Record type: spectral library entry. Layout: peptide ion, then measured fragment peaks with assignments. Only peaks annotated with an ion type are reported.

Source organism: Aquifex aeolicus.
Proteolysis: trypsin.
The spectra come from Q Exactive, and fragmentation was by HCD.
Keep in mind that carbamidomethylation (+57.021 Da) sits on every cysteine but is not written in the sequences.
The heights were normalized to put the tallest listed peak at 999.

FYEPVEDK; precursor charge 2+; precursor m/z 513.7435
169.13 60 internal PV-28
197.13 99 internal PV
229.12 55 internal VE
262.14 166 y(2)
283.14 999 a(2)
293.11 70 internal YE
308.16 48 internal EPV-18
311.14 241 b(2)
326.17 61 internal EPV
373.17 142 y(3)-18
391.18 173 y(3)
441.20 120 internal PVED
455.21 48 internal EPVE
490.25 91 y(4)
587.30 614 y(5)
698.34 460 y(6)-18
716.34 252 y(6)
879.41 184 y(7)
Chance of being right: 0.99

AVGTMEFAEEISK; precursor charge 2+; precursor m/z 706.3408
159.08 158 internal GT
171.11 769 b(2)
173.13 247 internal IS-28
201.12 344 internal IS
228.13 233 b(3)
234.15 359 y(2)
261.09 158 internal ME
290.12 103 internal GTM
311.17 205 b(4)-18
329.18 177 b(4)
330.13 103 internal AEE
347.23 125 y(3)
476.27 238 y(4)
605.31 230 y(5)
676.35 418 y(6)
823.42 712 y(7)
934.46 99 y(8)-18
952.47 648 y(8)
1083.51 637 y(9)
1184.55 170 y(10)
1223.57 195 y(11)-18
1241.57 999 y(11)
Chance of being right: 0.99

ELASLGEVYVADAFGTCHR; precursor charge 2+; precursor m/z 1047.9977
173.13 46 internal SL-28
175.12 179 y(1)
187.07 49 internal GE
201.12 52 internal SL
215.14 146 a(2)
225.12 54 b(2)-18
243.13 221 b(2)
258.14 51 internal SLG
286.14 67 internal GEV
296.16 85 b(3)-18
300.16 80 internal LGE
312.18 52 y(2)
314.17 102 b(3)
383.19 262 b(4)-18
387.19 73 internal SLGE
401.20 120 b(4)
472.21 48 y(3)
496.27 139 b(5)-18
514.29 57 b(5)
553.30 108 b(6)-18
573.26 56 y(4)
630.27 266 y(5)
682.34 148 b(7)-18
700.35 91 b(7)
777.34 220 y(6)
781.41 129 b(8)-18
799.42 97 b(8)
848.38 644 y(7)
962.49 58 b(9)
963.41 342 y(8)
1034.44 688 y(9)
1039.01 45 prec-18^2+
1039.51 62 prec-18^2+ isotope
1133.51 516 y(10)
1296.58 999 y(11)
1395.65 380 y(12)
1507.67 40 y(13)-17
1524.69 132 y(13)
1564.70 44 y(14)-17
1581.71 689 y(14)
Chance of being right: 0.99